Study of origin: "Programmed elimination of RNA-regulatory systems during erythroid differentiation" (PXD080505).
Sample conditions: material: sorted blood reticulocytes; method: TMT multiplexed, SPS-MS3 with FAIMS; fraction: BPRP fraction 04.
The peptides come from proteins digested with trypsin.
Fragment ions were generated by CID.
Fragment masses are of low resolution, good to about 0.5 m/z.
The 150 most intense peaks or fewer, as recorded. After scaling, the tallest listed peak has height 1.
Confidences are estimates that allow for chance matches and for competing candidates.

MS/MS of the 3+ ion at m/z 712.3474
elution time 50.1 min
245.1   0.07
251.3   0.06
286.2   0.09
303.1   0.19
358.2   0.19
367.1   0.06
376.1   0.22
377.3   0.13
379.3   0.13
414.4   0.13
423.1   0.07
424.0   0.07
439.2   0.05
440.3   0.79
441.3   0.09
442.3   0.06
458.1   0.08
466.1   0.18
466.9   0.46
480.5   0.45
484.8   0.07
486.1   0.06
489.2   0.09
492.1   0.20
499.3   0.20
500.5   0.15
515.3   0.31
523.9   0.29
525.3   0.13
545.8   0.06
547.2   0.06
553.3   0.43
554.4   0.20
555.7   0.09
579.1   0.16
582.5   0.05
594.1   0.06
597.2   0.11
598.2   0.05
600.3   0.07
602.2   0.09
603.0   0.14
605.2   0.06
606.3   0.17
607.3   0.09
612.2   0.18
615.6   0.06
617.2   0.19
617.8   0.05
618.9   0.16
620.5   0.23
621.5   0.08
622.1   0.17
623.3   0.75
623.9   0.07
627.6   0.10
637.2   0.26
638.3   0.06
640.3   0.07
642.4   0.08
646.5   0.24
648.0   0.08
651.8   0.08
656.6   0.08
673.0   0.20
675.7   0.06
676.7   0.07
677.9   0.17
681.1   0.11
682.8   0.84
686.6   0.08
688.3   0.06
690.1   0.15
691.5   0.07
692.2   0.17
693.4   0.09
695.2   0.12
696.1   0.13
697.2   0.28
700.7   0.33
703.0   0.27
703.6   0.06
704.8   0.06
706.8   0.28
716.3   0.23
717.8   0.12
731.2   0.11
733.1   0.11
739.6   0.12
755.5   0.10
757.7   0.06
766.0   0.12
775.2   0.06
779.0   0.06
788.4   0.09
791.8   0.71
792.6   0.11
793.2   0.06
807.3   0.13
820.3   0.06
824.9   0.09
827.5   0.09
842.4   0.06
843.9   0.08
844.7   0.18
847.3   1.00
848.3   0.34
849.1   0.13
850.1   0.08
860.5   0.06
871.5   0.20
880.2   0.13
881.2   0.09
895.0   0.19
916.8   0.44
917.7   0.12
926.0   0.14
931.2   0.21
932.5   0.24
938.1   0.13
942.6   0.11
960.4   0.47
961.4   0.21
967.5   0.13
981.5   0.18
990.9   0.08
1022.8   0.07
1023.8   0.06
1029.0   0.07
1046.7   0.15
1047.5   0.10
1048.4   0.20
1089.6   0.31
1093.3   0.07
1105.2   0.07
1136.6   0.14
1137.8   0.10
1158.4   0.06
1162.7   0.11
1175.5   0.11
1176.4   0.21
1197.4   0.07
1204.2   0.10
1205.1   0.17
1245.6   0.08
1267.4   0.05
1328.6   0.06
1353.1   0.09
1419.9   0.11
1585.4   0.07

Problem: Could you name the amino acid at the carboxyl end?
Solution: Arginine, i.e. R.

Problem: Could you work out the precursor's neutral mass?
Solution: Using (m/z − 1.00728) × 3, the mass is 2134.020 Da.

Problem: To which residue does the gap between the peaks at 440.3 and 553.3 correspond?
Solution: The gap equals 113.0 and corresponds to leucine or isoleucine (L/I), which has a residue mass of 113.1.

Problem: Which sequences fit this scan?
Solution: (tmt)-EELDMLEDSQYIHQR
Confidence: secure, 99%
Other candidates: n/a

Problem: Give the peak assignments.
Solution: 303.1 (y2) | 440.3 (y3) | 441.3 (y3 isotope) | 466.1 (y7^2) | 523.9 (y8^2) | 553.3 (y4) | 554.4 (y4 isotope) | 603.0 (b8^2) | 646.5 (b9^2) | 688.3 (a4) | 716.3 (y5 or b4) | 791.8 (b11^2) | 824.9 (y13^2) | 847.3 (b5) | 848.3 (b5 isotope) | 916.8 (b13^2) | 932.5 (a6) | 960.4 (b6) | 961.4 (b6 isotope) | 1175.5 (y9)